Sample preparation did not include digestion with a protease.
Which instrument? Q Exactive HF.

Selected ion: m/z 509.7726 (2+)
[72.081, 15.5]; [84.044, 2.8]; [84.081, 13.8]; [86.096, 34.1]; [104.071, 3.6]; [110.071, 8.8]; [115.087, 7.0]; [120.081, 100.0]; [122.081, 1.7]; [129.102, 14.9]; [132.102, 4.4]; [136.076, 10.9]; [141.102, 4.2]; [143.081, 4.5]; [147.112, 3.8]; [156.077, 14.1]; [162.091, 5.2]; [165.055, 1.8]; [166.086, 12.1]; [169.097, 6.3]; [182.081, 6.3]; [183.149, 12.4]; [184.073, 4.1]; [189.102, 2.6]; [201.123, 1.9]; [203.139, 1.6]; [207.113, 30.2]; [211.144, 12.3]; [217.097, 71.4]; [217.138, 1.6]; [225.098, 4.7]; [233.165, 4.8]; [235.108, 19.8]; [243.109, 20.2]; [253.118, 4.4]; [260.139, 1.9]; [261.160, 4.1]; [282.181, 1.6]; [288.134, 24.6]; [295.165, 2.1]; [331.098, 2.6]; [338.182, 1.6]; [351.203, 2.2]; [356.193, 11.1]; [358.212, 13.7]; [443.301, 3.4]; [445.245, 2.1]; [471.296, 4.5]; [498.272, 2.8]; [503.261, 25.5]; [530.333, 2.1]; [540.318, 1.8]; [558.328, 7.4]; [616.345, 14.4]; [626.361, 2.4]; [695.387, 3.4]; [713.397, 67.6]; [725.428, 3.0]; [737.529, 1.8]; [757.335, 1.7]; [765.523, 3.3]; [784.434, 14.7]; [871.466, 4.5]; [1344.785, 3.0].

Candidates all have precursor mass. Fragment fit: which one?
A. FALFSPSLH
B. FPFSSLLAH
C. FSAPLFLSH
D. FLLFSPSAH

The answer is C. Matching the b and y ions to the spectrum gives 3 for A, 3 for B, 9 for C and 3 for D.

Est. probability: 99%
Peak annotations:
ion	m/z
F immonium	120.081
b2-H2O	217.097
y6	713.397
L/I immonium	86.096
a2	207.113
y4	503.261
b3-H2O	288.134
y2	243.109
b2	235.108
y7	784.434
y5	616.345
y1	156.077
internal PLF	358.212
internal PL-CO	183.149
internal PL	211.144
y3	356.193
H immonium	110.071
internal PLFLS	558.328
internal AP	169.097
internal LF-CO	233.165
y2-H2O	225.098
y8	871.466
internal PLFL	471.296
internal AP-CO	141.102
internal LF	261.160
y6-H2O	695.387
b5-H2O	498.272
internal LS	201.123
y3-H2O	338.182
internal APL	282.181